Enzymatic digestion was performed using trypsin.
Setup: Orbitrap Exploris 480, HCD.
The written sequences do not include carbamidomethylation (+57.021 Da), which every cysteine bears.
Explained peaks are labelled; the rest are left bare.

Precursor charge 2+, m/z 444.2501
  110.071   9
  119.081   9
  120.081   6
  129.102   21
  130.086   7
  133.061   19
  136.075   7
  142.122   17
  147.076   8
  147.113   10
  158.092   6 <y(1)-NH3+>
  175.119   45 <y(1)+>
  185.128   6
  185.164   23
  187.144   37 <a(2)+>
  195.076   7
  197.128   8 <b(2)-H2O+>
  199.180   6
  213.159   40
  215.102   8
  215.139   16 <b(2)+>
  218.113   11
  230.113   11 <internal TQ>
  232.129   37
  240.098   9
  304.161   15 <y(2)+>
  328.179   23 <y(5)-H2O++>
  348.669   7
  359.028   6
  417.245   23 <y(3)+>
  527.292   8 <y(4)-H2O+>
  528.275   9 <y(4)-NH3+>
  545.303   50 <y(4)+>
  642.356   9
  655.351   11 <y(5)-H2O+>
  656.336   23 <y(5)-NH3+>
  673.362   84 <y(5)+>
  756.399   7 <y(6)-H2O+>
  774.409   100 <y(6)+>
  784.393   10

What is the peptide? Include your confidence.
ITQQLER - 99%

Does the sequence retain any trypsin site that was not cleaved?
Count: 0.

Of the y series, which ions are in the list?
y1, y2, y3, y4, y5 and y6.

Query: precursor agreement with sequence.
The deviation from the calculated m/z of 444.2509 is -1.8 ppm.